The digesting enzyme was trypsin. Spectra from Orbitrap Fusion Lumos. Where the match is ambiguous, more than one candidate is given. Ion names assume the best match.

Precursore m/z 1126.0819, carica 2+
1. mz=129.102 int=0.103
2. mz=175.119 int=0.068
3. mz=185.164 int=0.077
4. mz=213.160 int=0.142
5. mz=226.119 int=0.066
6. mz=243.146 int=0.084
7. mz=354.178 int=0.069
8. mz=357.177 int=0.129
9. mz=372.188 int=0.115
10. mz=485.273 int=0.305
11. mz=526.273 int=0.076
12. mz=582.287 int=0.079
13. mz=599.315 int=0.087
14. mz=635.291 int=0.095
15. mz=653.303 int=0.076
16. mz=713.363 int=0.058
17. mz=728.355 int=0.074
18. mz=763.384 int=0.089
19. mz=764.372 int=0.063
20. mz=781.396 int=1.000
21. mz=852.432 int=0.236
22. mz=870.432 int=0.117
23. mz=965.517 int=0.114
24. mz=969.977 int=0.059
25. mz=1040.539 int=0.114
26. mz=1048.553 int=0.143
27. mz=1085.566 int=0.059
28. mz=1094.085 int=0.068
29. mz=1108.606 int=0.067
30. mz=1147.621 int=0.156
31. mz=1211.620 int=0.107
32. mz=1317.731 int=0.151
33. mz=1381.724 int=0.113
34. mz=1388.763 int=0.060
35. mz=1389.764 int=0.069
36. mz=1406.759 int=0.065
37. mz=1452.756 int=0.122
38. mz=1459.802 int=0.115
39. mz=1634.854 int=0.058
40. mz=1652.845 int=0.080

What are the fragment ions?
- y5, 526.273
- y8, 781.396
- y9, 852.432
- y10, 965.517
- y12, 1211.620
- y14, 1381.724
- y15, 1452.756
- y17, 1652.845
- b2, 243.146
- b3, 372.188
- b5, 599.315
- b6, 728.355
- b8, 870.432
- b10, 1040.539
- y1-H2O, 129.102
- y8-H2O, 763.384
- y8-NH3, 764.372
- y11-CH4SO, 1048.553
- y12-CH4SO, 1147.621
- y14-CH4SO, 1317.731
- y15-CH4SO, 1388.763
- y16-CH4SO, 1459.802
- b2-NH3, 226.119
- b3-H2O, 354.178
- b5-NH3, 582.287
- b14-CH4SO, 1406.759
- p-CH4SO++, 1094.085
- int IV-CO, 185.164
- int IV, 213.160
- int ENL, 357.177
- int KENL, 485.273
- y15-CH4SO isotope, 1389.764

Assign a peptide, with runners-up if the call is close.
#1 NKENLEAAGIVM[Oxidation]LAPGTGQGHK [99%]

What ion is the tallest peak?
It is y8 at m/z 781.396: the last 8 residues (PGTGQGHK), charge 1+.